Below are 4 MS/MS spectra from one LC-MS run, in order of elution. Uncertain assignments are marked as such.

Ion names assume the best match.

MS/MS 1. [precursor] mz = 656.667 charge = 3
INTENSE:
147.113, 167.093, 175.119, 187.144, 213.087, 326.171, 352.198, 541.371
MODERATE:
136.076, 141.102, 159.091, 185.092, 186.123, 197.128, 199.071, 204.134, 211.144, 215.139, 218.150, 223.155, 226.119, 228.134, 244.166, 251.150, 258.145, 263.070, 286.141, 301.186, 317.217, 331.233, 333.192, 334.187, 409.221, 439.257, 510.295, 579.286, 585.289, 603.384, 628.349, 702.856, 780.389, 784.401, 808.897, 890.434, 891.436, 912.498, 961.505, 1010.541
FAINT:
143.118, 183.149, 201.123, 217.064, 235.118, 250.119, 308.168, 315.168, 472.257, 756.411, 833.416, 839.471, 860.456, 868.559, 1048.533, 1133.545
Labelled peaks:
147.113 y1
333.192 y2
833.416 y6
961.505 y7
1133.545 y8
702.856 y11 2+
808.897 y13 2+
585.289 y14 3+
215.139 b2
352.198 b3
472.257 y7-H2O 2+
197.128 b2-H2O
334.187 b3-H2O
187.144 a2
286.141 int. DLG
326.171 int. PDL
159.091 imm. W
Peptide: TLHPDLGTD(cam)KDKEQWK
Probability correct: 20%
Other possibilities: TLHPDLGTDKDK(cam)EQWK 5%; TLHPDLGTDK(cam)DKEQWK 5%
The doubt is over which residue is modified.

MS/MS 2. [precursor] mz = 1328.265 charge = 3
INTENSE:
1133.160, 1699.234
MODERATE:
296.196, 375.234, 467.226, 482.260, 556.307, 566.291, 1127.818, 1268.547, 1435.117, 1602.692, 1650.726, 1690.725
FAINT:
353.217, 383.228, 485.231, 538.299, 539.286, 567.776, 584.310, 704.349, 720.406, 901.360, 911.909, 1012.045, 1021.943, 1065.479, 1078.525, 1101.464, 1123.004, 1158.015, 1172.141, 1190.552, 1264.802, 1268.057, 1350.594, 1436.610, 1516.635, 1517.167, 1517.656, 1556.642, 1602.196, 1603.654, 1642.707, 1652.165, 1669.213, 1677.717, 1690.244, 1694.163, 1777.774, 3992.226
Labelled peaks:
375.234 y3
911.909 y15 2+
1021.943 y17 2+
1065.479 y18 2+
1158.015 y20 2+
1268.057 y22 2+
1435.117 y25 2+
1516.635 y26 2+
1602.196 y28 2+
1650.726 y29 2+
1699.234 y30 2+
485.231 b6
584.310 b7
1690.244 y30-H2O 2+
1690.725 y30-NH3 2+
467.226 b6-H2O
566.291 b7-H2O
556.307 a7
1602.692 y28 2+ isotope
Peptide: AGLGEGVPPGNYGNYGYANSGYSAC(cam)EEENERLTESLR picked at isotope +2
Probability correct: 90%
Bond coverage: 12 of 36
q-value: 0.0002
From protein: BET1 homolog (BET1, O15155)
Order taken from the database: A1-G6, G10-N11, G13-Y15, G16-Y17, A18-N19, G21-Y22, S23-E34, S35-R37

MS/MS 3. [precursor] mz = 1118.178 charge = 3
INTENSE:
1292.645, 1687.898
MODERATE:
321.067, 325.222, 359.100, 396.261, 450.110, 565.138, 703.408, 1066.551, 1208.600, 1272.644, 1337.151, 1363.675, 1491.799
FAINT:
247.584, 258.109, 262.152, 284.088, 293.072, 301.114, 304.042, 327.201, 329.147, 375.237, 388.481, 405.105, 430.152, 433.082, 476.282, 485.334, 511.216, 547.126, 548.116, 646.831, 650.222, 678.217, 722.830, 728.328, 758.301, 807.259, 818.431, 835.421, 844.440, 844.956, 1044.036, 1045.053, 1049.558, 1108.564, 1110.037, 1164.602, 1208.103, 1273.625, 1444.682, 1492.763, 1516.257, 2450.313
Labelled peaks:
262.152 y2
375.237 y3
476.282 y4
703.408 y6
818.431 y7
1066.551 y9
1292.645 y11
646.831 y11 2+
1363.675 y12
1491.799 y13
1687.898 y15
844.440 y15 2+
1044.036 y19 2+
1108.564 y20 2+
1208.103 y22 2+
1272.644 y23 2+
1337.151 y24 2+
321.067 b2
450.110 b3
565.138 b4
678.217 b5
807.259 b6
547.126 b4-H2O
293.072 a2
650.222 a5
258.109 int. QE
301.114 int. GQD
325.222 int. PVK
329.147 int. EAQ
396.261 int. PVKA
405.105 int. C(cam)ED
1208.600 y22 2+ isotope
Peptide: C(cam)C(cam)EDLEEAQEGQDVPVKAPETFDNITISR picked at isotope +2
Probability correct: 99%
Bond coverage: 18 of 28
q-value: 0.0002
From protein: Sodium-dependent phosphate transport protein 2B (SLC34A2, O95436)
Order taken from the database: A8-Q9, G11-V14, P15-V16, P19-E20, T21-F22, N24-I25, S28-R29

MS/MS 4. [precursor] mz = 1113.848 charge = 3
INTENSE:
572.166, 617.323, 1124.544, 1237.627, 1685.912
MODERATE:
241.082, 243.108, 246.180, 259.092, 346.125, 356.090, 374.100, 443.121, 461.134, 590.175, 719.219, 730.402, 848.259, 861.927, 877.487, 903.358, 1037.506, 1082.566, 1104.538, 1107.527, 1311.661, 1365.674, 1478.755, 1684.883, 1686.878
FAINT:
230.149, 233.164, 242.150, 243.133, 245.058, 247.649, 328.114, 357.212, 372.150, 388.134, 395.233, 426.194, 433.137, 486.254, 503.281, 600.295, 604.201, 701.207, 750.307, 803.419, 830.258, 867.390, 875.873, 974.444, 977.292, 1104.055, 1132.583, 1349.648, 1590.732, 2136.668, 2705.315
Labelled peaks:
246.180 y2
503.281 y4
617.323 y5
730.402 y6
877.487 y7
1037.506 y8
1124.544 y9
1237.627 y10
1365.674 y11
1478.755 y12
1132.583 y19 2+
245.058 b2
374.100 b3
461.134 b4
590.175 b5
719.219 b6
848.259 b7
977.292 b8
357.212 y3-H2O
486.254 y4-NH3
600.295 y5-NH3
1107.527 y9-NH3
356.090 b3-H2O
443.121 b4-H2O
572.166 b5-H2O
701.207 b6-H2O
830.258 b7-H2O
433.137 a4
230.149 int. TK
241.082 int. EE-H2O
242.150 int. QL
243.108 int. NQ
259.092 int. EE
328.114 int. ESE-H2O
346.125 int. ESE
372.150 int. ENQ
388.134 int. EEE
Peptide: C(pyrocam)TESEEEEVTKGKENQLQLSC(cam)FINQEVK
Probability correct: 75%

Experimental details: The sample originates from Homo sapiens. Cells lysed in urea/thiourea/CHAPS buffer, proteins stacked in acrylamide gel, in-gel trypsin digestion; label-free LC-MS on Ultimate 3000 RSLC with 2 h gradient and Q Exactive Plus, data-dependent top10; MaxQuant LFQ. Recorded for this sample: strain: SW1710; material: cultured cells; genotype: HDAC5 overexpression (lentiviral); health: urothelial carcinoma; medium: DMEM GlutaMAX with 10% fetal calf serum. The protease used was trypsin. Method used for fragmentation: HCD.